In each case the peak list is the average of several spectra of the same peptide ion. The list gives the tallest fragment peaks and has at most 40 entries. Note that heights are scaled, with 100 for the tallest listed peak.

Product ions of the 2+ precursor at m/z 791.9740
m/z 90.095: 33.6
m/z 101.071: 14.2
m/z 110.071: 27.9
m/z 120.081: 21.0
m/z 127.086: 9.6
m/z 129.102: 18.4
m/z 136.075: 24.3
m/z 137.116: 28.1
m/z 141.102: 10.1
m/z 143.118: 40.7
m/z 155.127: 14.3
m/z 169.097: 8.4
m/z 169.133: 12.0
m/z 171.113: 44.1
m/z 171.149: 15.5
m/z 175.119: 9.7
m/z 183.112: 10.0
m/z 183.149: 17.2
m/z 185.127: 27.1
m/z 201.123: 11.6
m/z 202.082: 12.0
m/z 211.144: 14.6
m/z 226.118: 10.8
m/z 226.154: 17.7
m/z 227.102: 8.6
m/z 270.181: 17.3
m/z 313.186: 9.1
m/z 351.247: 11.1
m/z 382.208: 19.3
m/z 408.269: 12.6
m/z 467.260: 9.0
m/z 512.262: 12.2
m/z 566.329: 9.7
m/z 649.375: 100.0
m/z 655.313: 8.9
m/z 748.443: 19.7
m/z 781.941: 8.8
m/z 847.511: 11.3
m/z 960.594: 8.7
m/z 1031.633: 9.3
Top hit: VAPGVQALVVPGSGPVK(+8) (confidence 99%)
Modified residues: a heavy SILAC label on K17
Theoretical neutral mass: 1581.9334 Da
Matched intensity: 50%
Order not shown by the fragments: V1-A2, P3-A7, P11-S13, P15-V16
Fragment ions: 155.127 = y1; 351.247 = y3; 408.269 = y4; 649.375 = y7; 748.443 = y8; 847.511 = y9; 960.594 = y10; 171.113 = b2; 137.116 = y1-H2O; 143.118 = a2; 202.082 = int. GSG; 226.118 = int. APG; 313.186 = int. QAL; 382.208 = int. PGVQ; 566.329 = int. PGVQAL; 101.071 = Imm-Q

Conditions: The sample analysed here came from Escherichia coli. Tandem mass spectra were obtained by HCD.